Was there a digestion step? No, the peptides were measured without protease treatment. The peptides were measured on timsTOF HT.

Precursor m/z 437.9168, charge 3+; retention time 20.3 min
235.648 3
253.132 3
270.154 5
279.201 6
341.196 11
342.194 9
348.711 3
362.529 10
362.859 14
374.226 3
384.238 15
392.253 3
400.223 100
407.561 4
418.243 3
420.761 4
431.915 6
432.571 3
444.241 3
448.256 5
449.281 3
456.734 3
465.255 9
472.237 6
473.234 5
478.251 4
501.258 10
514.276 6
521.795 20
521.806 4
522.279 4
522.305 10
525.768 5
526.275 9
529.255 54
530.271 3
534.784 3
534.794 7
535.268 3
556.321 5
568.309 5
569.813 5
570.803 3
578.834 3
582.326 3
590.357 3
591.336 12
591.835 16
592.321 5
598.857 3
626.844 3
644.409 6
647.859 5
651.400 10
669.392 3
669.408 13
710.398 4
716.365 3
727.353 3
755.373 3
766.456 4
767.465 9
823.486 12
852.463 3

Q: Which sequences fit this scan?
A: [+42.0106]-ARAMGPERRLL [high, 99%]

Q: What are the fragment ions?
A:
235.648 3 ?
253.132 3 b2-NH3
270.154 5 b2
279.201 6 y4(2+)
341.196 11 b3
342.194 9 ?
348.711 3 ?
362.529 10 ?
362.859 14 ?
374.226 3 ?
384.238 15 ?
392.253 3 y6(2+)
400.223 100 ?
407.561 4 ?
418.243 3 ?
420.761 4 y7(2+)
431.915 6 prec-H2O(3+)
432.571 3 ?
444.241 3 a4
448.256 5 ?
449.281 3 ?
456.734 3 ?
465.255 9 ?
472.237 6 b4
473.234 5 ?
478.251 4 ?
501.258 10 ?
514.276 6 ?
521.795 20 y9(2+)
521.806 4 ?
522.279 4 ?
522.305 10 ?
525.768 5 b9-NH3(2+)
526.275 9 ?
529.255 54 b5
530.271 3 ?
534.784 3 ?
534.794 7 ?
535.268 3 ?
556.321 5 ?
568.309 5 ?
569.813 5 ?
570.803 3 ?
578.834 3 ?
582.326 3 ?
590.357 3 ?
591.336 12 y10-NH3(2+)
591.835 16 y10-NH3(2+)+i
592.321 5 ?
598.857 3 ?
626.844 3 ?
644.409 6 ?
647.859 5 ?
651.400 10 ?
669.392 3 ?
669.408 13 y5-NH3
710.398 4 ?
716.365 3 ?
727.353 3 ?
755.373 3 ?
766.456 4 y6-NH3
767.465 9 ?
823.486 12 y7-NH3
852.463 3 ?

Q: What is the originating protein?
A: 60 kDa lysophospholipase (Aspg, A0JNU3), residues 2 to 12.